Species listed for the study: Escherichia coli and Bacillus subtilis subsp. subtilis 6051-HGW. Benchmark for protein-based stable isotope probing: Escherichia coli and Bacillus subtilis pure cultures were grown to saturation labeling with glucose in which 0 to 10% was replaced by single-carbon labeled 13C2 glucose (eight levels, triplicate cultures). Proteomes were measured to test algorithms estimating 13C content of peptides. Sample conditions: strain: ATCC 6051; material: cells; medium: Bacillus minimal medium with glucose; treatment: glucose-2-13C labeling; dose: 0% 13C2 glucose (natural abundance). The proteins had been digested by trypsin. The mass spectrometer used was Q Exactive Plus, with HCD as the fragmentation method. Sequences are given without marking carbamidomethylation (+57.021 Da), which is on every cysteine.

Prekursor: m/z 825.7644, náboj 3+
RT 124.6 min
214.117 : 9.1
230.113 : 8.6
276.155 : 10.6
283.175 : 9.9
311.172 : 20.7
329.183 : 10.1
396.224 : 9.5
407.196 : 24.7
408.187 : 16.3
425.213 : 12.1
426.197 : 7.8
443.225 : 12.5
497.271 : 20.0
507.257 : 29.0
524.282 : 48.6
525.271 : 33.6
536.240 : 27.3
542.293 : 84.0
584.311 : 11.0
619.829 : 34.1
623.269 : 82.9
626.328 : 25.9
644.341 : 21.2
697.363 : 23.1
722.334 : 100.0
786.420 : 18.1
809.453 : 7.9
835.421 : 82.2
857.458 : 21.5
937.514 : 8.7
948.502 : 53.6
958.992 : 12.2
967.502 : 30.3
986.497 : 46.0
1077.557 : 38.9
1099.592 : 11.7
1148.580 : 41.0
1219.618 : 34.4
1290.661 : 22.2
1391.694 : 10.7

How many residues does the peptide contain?
The peptide has 25 residues.

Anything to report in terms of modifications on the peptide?
Nope.

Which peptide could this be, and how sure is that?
{"AGTVNVPGIGAFTAAAELIVSEMEK": 0.99}

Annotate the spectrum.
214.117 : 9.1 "internal VN"
230.113 : 8.6 "b3"
276.155 : 10.6 "y2"
283.175 : 9.9 "?"
311.172 : 20.7 "b4-H2O"
329.183 : 10.1 "b4"
396.224 : 9.5 "internal PGIGA"
407.196 : 24.7 "y3"
408.187 : 16.3 "?"
425.213 : 12.1 "b5-H2O"
426.197 : 7.8 "b5-NH3"
443.225 : 12.5 "b5"
497.271 : 20.0 "?"
507.257 : 29.0 "?"
524.282 : 48.6 "b6-H2O"
525.271 : 33.6 "b6-NH3"
536.240 : 27.3 "y4"
542.293 : 84.0 "b6"
584.311 : 11.0 "?"
619.829 : 34.1 "?"
623.269 : 82.9 "y5"
626.328 : 25.9 "?"
644.341 : 21.2 "?"
697.363 : 23.1 "?"
722.334 : 100.0 "y6"
786.420 : 18.1 "?"
809.453 : 7.9 "b9"
835.421 : 82.2 "y7"
857.458 : 21.5 "?"
937.514 : 8.7 "b11"
948.502 : 53.6 "y8"
958.992 : 12.2 "y19-NH3++"
967.502 : 30.3 "y19++"
986.497 : 46.0 "?"
1077.557 : 38.9 "y9"
1099.592 : 11.7 "?"
1148.580 : 41.0 "y10"
1219.618 : 34.4 "y11"
1290.661 : 22.2 "y12"
1391.694 : 10.7 "y13"

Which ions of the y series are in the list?
y2, y3, y4, y5, y6, y7, y8, y9, y10, y11, y12, y13 and y19.

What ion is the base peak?
At m/z 722.334 the ion is y6, which denotes the last 6 residues (VSEMEK), charge 1+.

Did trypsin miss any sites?
Zero missed sites.

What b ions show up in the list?
b3, b4, b5, b6, b9 and b11.